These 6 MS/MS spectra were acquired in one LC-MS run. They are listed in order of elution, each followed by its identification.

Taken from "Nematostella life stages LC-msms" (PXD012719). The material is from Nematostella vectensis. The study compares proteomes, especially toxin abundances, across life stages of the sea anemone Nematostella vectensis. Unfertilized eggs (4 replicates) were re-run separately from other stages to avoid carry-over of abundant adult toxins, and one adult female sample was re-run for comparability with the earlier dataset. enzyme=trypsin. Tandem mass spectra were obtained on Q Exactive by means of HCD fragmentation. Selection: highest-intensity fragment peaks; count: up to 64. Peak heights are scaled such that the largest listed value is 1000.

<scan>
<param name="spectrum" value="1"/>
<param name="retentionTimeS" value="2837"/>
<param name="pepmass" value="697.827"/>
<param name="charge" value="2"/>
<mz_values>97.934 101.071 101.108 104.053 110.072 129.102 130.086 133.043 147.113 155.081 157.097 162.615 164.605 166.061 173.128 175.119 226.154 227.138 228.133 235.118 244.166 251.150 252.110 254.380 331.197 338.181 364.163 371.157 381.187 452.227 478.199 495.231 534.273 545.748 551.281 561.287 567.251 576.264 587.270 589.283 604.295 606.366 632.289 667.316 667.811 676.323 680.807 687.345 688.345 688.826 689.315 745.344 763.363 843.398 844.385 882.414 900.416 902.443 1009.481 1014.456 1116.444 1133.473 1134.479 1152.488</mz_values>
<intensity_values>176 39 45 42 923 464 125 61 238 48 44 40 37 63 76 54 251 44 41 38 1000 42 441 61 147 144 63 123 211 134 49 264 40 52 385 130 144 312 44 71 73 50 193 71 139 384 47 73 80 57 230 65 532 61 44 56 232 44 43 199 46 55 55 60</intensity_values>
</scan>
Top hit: [Carbamyl]-SIHNHPDYGSPK - 90%
Marked peaks:
m/z 101.108: immonium K
m/z 110.072: immonium H
m/z 129.102: y(1)-H2O
m/z 130.086: y(1)-NH3
m/z 147.113: y(1)
m/z 226.154: y(2)-H2O
m/z 227.138: y(2)-NH3
m/z 235.118: internal HP
m/z 244.166: y(2)
m/z 251.150: internal IH
m/z 252.110: internal HN
m/z 331.197: y(3)
m/z 381.187: b(3)
m/z 478.199: b(4)-NH3
m/z 495.231: b(4)
m/z 551.281: y(5)
m/z 576.264: y(10)^2
m/z 604.295: a(5)
m/z 632.289: b(5)
m/z 688.826: precursor-H2O^2
m/z 689.315: precursor-NH3^2
m/z 745.344: y(7)-H2O
m/z 763.363: y(7)
m/z 882.414: y(8)-H2O
m/z 900.416: y(8)
m/z 1014.456: y(9)
m/z 1133.473: b(10)-H2O
m/z 1134.479: b(10)-H2O M+1

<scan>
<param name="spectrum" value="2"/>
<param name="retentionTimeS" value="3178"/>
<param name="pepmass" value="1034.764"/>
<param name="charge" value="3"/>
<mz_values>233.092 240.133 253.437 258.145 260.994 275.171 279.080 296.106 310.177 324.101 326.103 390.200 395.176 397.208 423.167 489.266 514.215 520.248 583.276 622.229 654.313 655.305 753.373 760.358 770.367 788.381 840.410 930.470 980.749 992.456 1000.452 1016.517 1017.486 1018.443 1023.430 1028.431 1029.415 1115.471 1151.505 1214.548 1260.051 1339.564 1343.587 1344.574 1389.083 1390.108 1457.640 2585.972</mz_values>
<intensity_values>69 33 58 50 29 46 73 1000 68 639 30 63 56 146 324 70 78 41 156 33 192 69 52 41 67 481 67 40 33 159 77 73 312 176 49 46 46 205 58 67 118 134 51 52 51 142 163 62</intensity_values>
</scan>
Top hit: C[Carbamidomethyl]YVC[Carbamidomethyl]TDEKANC[Carbamidomethyl]NKNEVDC[Carbamidomethyl]SVAGESYK selected as M+2 - 98%
Marked peaks:
m/z 240.133: internal EK-H2O
m/z 258.145: internal EK
m/z 296.106: a(2)
m/z 310.177: y(2)
m/z 324.101: b(2)
m/z 395.176: a(3)
m/z 397.208: y(3)
m/z 423.167: b(3)
m/z 583.276: y(5)
m/z 654.313: y(6)
m/z 753.373: y(7)
m/z 840.410: y(8)
m/z 980.749: y(25)^3
m/z 1000.452: y(9)
m/z 1028.431: precursor-NH3^3
m/z 1115.471: y(10)
m/z 1151.505: y(20)^2
m/z 1214.548: y(11)
m/z 1339.564: y(23)^2
m/z 1343.587: y(12)
m/z 1389.083: y(24)^2
m/z 1457.640: y(13)

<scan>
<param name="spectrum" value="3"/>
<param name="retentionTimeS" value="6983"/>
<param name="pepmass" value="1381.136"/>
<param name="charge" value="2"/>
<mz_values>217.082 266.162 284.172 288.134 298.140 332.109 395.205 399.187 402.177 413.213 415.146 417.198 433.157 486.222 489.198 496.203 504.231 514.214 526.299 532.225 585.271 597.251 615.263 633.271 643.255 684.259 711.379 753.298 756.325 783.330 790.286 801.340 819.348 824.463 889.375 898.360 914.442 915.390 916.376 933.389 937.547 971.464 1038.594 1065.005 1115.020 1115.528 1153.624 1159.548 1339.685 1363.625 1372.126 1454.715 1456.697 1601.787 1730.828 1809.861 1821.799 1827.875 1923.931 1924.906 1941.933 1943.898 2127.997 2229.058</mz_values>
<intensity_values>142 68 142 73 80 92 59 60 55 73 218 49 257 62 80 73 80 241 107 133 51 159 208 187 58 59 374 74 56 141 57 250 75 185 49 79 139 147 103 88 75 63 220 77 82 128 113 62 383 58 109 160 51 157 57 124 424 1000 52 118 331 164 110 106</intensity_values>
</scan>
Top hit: SEDTVTWNPEFDGEDTLLGQIEHK selected as M+1 - 99%
Marked peaks:
m/z 217.082: b(2)
m/z 266.162: y(2)-H2O
m/z 284.172: y(2)
m/z 288.134: internal TW
m/z 332.109: b(3)
m/z 395.205: y(3)-H2O
m/z 402.177: internal TWN
m/z 413.213: y(3)
m/z 415.146: b(4)-H2O
m/z 417.198: internal DTVT
m/z 433.157: b(4)
m/z 489.198: internal PEFD
m/z 504.231: a(5)
m/z 514.214: b(5)-H2O
m/z 526.299: y(4)
m/z 532.225: b(5)
m/z 615.263: b(6)-H2O
m/z 633.271: b(6)
m/z 711.379: y(6)
m/z 801.340: b(7)-H2O
m/z 819.348: b(7)
m/z 824.463: y(7)
m/z 914.442: y(16)^2
m/z 915.390: b(8)-H2O
m/z 916.376: b(8)-NH3
m/z 933.389: b(8)
m/z 937.547: y(8)
m/z 971.464: y(17)^2
m/z 1038.594: y(9)
m/z 1115.020: y(19)^2
m/z 1115.528: y(19)^2 M+1
m/z 1153.624: y(10)
m/z 1339.685: y(12)
m/z 1372.126: precursor-NH3^2
m/z 1454.715: y(13)
m/z 1601.787: y(14)
m/z 1730.828: y(15)
m/z 1809.861: y(16)-H2O
m/z 1827.875: y(16)
m/z 1924.906: y(17)-NH3
m/z 1941.933: y(17)
m/z 2127.997: y(18)
m/z 2229.058: y(19)

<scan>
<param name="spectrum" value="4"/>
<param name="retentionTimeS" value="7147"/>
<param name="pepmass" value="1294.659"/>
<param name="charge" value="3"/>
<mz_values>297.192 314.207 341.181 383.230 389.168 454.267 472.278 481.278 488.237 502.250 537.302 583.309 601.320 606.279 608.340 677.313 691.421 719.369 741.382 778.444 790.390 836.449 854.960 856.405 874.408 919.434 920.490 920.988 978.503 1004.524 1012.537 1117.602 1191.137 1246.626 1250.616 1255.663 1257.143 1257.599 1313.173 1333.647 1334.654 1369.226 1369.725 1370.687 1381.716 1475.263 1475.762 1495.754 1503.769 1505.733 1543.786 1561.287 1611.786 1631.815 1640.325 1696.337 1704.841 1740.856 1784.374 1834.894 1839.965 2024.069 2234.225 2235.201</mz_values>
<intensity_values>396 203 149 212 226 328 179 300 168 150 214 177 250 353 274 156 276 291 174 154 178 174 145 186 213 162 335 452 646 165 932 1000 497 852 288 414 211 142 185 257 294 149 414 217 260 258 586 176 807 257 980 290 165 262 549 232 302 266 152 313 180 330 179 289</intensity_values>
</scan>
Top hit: IVTSAEGTDGPDNIEFPLPSPAKPLSPGNPSWANYIK selected as M+2 - 99%
Marked peaks:
m/z 297.192: internal PAK
m/z 314.207: b(3)
m/z 383.230: b(4)-H2O
m/z 389.168: internal TSAE
m/z 454.267: b(5)-H2O
m/z 472.278: b(5)
m/z 481.278: internal PSPAK
m/z 537.302: y(4)
m/z 583.309: b(6)-H2O
m/z 601.320: b(6)
m/z 608.340: y(5)
m/z 741.382: b(8)-H2O
m/z 836.449: y(15)^2
m/z 856.405: b(9)-H2O
m/z 874.408: b(9)
m/z 920.490: y(17)^2
m/z 920.988: y(17)^2 M+1
m/z 978.503: y(8)
m/z 1012.537: y(19)^2
m/z 1117.602: y(21)^2
m/z 1191.137: y(22)^2
m/z 1246.626: y(11)
m/z 1255.663: y(23)^2
m/z 1333.647: y(12)
m/z 1334.654: y(12) M+1
m/z 1369.226: y(25)^2
m/z 1369.725: y(25)^2 M+1
m/z 1475.263: y(27)^2
m/z 1475.762: y(27)^2 M+1
m/z 1503.769: y(28)^2
m/z 1543.786: y(14)
m/z 1561.287: y(29)^2
m/z 1611.786: y(30)^2
m/z 1631.815: y(31)-NH3^2
m/z 1640.325: y(31)^2
m/z 1696.337: y(32)-NH3^2
m/z 1704.841: y(32)^2
m/z 1839.965: y(17)
m/z 2024.069: y(19)
m/z 2234.225: y(21)

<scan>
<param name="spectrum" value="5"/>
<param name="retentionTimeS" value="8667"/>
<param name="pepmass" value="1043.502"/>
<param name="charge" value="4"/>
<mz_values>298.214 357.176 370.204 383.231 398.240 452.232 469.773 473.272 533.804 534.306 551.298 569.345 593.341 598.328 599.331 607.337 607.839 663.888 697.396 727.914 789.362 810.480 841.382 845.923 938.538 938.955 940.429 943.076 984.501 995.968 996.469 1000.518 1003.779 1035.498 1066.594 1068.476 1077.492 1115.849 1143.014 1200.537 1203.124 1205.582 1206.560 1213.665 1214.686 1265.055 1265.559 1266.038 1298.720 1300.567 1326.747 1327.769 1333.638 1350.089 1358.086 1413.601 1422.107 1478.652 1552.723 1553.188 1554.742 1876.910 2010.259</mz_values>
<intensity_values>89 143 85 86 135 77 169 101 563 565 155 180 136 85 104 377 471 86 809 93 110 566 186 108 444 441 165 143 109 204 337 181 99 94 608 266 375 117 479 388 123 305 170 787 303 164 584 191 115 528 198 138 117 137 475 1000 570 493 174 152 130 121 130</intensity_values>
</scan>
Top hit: LRDALQLQQFIQDAEDMYDWLNEKHQVASEESYR selected as M+2 - 99%
Marked peaks:
m/z 357.176: internal IQD
m/z 370.204: internal QLQ
m/z 469.773: b(8)^2
m/z 533.804: b(9)^2
m/z 534.306: b(9)^2 M+1
m/z 569.345: b(5)
m/z 598.328: b(10)-H2O^2
m/z 607.337: b(10)^2
m/z 607.839: b(10)^2 M+1
m/z 663.888: b(11)^2
m/z 697.396: b(6)
m/z 727.914: b(12)^2
m/z 810.480: b(7)
m/z 938.538: b(8)
m/z 940.429: y(8)
m/z 995.968: y(16)^2
m/z 996.469: y(16)^2 M+1
m/z 1066.594: b(9)
m/z 1068.476: y(9)
m/z 1077.492: y(17)^2
m/z 1143.014: y(18)^2
m/z 1200.537: y(19)^2
m/z 1213.665: b(10)
m/z 1265.055: y(20)^2
m/z 1265.559: y(20)^2 M+1
m/z 1300.567: y(21)^2
m/z 1326.747: b(11)
m/z 1333.638: y(11)
m/z 1358.086: y(22)^2
m/z 1413.601: y(23)-NH3^2
m/z 1422.107: y(23)^2
m/z 1478.652: y(24)^2

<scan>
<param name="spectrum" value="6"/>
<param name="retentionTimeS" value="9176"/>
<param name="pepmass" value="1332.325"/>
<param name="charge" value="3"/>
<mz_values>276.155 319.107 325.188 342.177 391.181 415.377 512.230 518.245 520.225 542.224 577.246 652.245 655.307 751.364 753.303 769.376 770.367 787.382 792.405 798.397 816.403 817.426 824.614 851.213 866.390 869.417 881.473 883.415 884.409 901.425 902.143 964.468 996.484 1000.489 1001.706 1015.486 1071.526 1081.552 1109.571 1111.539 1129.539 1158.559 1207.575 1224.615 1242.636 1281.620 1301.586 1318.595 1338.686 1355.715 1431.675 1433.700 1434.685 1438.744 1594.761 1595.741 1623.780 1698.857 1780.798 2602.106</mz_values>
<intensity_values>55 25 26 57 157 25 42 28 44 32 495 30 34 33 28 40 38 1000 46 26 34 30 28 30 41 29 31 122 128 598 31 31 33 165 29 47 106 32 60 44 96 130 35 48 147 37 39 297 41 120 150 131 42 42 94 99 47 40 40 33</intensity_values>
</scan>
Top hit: LFVDPNTNDLLINNILTSDTGQYIC[Carbamidomethyl]SAVNPIGEDEK selected as M+2 - 85%
Marked peaks:
m/z 276.155: y(2)
m/z 319.107: internal C[Carbamidomethyl]SA
m/z 325.188: internal NPI
m/z 342.177: internal INN
m/z 391.181: y(3)
m/z 512.230: internal PIGED
m/z 520.225: y(4)
m/z 577.246: y(5)
m/z 655.307: internal PNTNDL
m/z 769.376: b(7)-H2O
m/z 770.367: b(7)-NH3
m/z 787.382: y(7)
m/z 883.415: b(8)-H2O
m/z 884.409: b(8)-NH3
m/z 901.425: b(8)
m/z 1000.489: y(9)
m/z 1071.526: y(10)
m/z 1111.539: b(10)-H2O
m/z 1129.539: b(10)
m/z 1158.559: y(11)
m/z 1224.615: b(11)-H2O
m/z 1242.636: b(11)
m/z 1318.595: y(12)
m/z 1338.686: b(12)-NH3
m/z 1355.715: b(12)
m/z 1431.675: y(13)
m/z 1594.761: y(14)